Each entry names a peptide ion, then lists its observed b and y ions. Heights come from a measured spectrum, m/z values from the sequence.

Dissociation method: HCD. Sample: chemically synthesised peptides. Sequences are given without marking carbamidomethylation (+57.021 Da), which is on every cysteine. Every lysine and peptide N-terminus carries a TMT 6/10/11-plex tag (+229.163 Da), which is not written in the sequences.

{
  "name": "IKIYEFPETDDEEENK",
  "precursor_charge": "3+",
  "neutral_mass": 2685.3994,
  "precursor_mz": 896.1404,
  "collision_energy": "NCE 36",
  "mz": [343.254, 350.760, 376.276, 407.302, 488.833, 490.319, 553.355, 619.361, 626.889, 675.415, 700.512, 717.825, 739.937, 748.404, 790.460, 791.359, 813.596, 847.974, 877.446, 905.487, 970.009, 976.660, 992.473, 1034.530, 1099.051, 1105.702, 1107.500, 1172.583, 1208.548, 1252.771, 1337.591, 1434.643, 1478.866, 1581.712, 1710.754, 1873.818],
  "intensity": [7, 11, 17, 16, 23, 26, 100, 23, 54, 7, 12, 9, 20, 20, 4, 2, 10, 10, 19, 14, 6, 9, 18, 4, 2, 33, 15, 3, 20, 20, 9, 27, 2, 4, 1, 1],
  "annotation": ["b1", "b2++", "y1", "b3++", "b4++", "y2", "b5++", "y3", "b6++", "b7++", "b2", "y10++", "b8++", "y4", "b9++", "y11++", "b3", "b10++", "y5", "b11++", "b12++", "b4", "y6", "b13++", "b14++", "b5", "y7", "y15++", "y8", "b6", "y9", "y10", "b8", "y11", "y12", "y13"]
}

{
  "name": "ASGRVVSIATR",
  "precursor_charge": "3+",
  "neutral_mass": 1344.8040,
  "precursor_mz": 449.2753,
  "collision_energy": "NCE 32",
  "mz": [175.119, 230.648, 274.164, 276.167, 301.185, 323.698, 347.204, 350.719, 388.239, 400.253, 443.769, 445.261, 451.283, 460.288, 479.793, 500.311, 523.309, 535.830, 547.320, 586.353, 646.388, 745.457, 886.531, 1070.652],
  "intensity": [77, 2, 2, 6, 71, 2, 29, 3, 8, 6, 23, 14, 3, 26, 3, 47, 17, 97, 100, 65, 52, 44, 3, 3],
  "annotation": ["y1", "y4++", "y5++", "y2", "b4++", "y6++", "y3", "b5++", "b2", "b6++", "b7++", "b3", "y8++", "y4", "y9++", "b8++", "y10++", "b9++", "y5", "b10++", "y6", "y7", "b7", "b9"]
}

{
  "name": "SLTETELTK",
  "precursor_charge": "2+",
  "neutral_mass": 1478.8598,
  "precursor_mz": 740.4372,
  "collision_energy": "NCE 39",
  "mz": [317.202, 376.276, 430.286, 477.323, 531.334, 590.407, 660.377, 719.450, 761.424, 820.498, 890.467, 949.540, 1003.551, 1050.588, 1104.599, 1163.672],
  "intensity": [100, 79, 58, 63, 39, 49, 55, 24, 34, 35, 63, 16, 28, 21, 10, 10],
  "annotation": ["b1", "y1", "b2", "y2", "b3", "y3", "b4", "y4", "b5", "y5", "b6", "y6", "b7", "y7", "b8", "y8"]
}

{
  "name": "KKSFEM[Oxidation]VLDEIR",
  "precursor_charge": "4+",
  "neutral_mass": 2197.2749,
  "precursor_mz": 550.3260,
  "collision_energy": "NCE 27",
  "mz": [175.119, 288.203, 294.218, 315.567, 344.578, 393.600, 417.246, 436.615, 485.626, 518.649, 532.273, 556.344, 594.686, 637.700, 645.357, 654.418, 675.395, 727.936, 744.425, 777.470, 956.047],
  "intensity": [14, 88, 3, 3, 3, 5, 19, 22, 27, 28, 16, 22, 55, 100, 14, 6, 8, 3, 5, 5, 5],
  "annotation": ["y1", "y2", "b1++", "b2+++", "b3+++", "b4+++", "y3", "b5+++", "b6+++", "b7+++", "y4", "b8+++", "b9+++", "b10+++", "y5", "b5++", "b11+++", "b6++", "y6", "b7++", "b10++"]
}

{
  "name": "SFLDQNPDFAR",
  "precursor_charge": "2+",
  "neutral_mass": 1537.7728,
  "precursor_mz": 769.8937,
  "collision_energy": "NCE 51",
  "mz": [175.119, 246.156, 317.202, 393.224, 464.271, 508.251, 577.355, 605.304, 692.382, 820.440, 847.406, 934.483],
  "intensity": [100, 12, 77, 46, 58, 2, 23, 6, 58, 5, 3, 1],
  "annotation": ["y1", "y2", "b1", "y3", "b2", "y4", "b3", "y5", "b4", "b5", "y7", "b6"]
}

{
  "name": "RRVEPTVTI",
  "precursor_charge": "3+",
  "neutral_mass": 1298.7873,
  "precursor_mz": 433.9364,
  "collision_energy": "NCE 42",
  "mz": [132.102, 233.150, 271.690, 321.224, 385.745, 433.266, 434.272, 484.796, 534.330, 542.372, 641.441, 770.483, 968.584],
  "intensity": [68, 42, 15, 12, 100, 2, 29, 64, 9, 2, 2, 2, 2],
  "annotation": ["y1", "y2", "b2++", "b3++", "b4++", "y4", "b5++", "b6++", "b7++", "b2", "b3", "b4", "b6"]
}

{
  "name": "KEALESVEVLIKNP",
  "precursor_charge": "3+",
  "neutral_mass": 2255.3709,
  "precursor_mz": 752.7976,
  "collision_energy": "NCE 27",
  "mz": [116.071, 230.114, 394.258, 407.273, 515.321, 558.837, 587.371, 608.371, 672.892, 700.456, 722.427, 778.969, 813.540, 835.511, 912.608, 1014.140, 1041.651],
  "intensity": [5, 10, 7, 5, 14, 14, 43, 29, 43, 48, 83, 100, 26, 36, 10, 29, 17],
  "annotation": ["y1", "y2", "b3++", "y5++", "b5++", "b6++", "y3", "b7++", "b8++", "y4", "b9++", "b10++", "y5", "b11++", "y6", "b12++", "y7"]
}

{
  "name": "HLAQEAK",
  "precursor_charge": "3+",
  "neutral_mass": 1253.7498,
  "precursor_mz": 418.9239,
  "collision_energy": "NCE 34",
  "mz": [184.118, 224.160, 240.660, 276.179, 340.208, 367.229, 376.276, 404.729, 440.248, 447.313, 480.313, 551.350, 576.355, 679.409, 704.414, 775.451, 808.451],
  "intensity": [7, 4, 28, 20, 22, 100, 56, 12, 1, 76, 50, 60, 49, 10, 13, 2, 2],
  "annotation": ["b1++", "y2++", "b2++", "b3++", "b4++", "b1", "y1", "b5++", "b6++", "y2", "b2", "b3", "y3", "b4", "y4", "y5", "b5"]
}

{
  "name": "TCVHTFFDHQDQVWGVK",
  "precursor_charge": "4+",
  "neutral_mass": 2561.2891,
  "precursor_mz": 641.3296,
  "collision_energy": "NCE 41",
  "mz": [331.218, 364.192, 376.276, 414.715, 458.887, 475.344, 488.250, 491.249, 501.573, 532.366, 539.915, 561.784, 590.317, 619.297, 687.827, 718.445, 727.376, 751.856, 809.370, 817.513, 828.424, 873.399, 975.492, 1237.587],
  "intensity": [6, 33, 96, 29, 5, 28, 7, 39, 7, 100, 37, 6, 53, 47, 13, 66, 20, 7, 27, 8, 8, 6, 5, 20],
  "annotation": ["b1", "b4++", "y1", "b5++", "b9+++", "y2", "b6++", "b2", "b10+++", "y3", "b11+++", "b7++", "b3", "b8++", "b9++", "y4", "b4", "b10++", "b11++", "y5", "b5", "b12++", "b6", "b8"]
}